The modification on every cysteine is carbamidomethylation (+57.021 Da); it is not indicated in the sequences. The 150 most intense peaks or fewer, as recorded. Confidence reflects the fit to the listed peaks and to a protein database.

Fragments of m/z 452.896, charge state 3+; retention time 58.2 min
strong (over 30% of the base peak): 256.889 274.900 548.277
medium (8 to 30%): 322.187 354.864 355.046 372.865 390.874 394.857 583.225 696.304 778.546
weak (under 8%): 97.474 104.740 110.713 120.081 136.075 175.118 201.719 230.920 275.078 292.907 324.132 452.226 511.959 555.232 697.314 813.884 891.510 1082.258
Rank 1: DAHVCLIPEFR - 0.99
Monoisotopic mass: 1355.6656 Da | Intensity explained: 29% | Bonds covered: 7 of 10
Assigned peaks:
mz,ion
548.28,y_4
583.23,b_5
390.87,y_9+++
696.30,b_6
322.19,y_2
120.08,imm(F)
324.13,b_3
555.23,a_5
175.12,y_1

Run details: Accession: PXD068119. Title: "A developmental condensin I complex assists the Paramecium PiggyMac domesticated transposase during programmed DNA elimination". The sample originates from Paramecium tetraurelia. Digestion protease: trypsin. Source instrument: timsTOF Pro 2.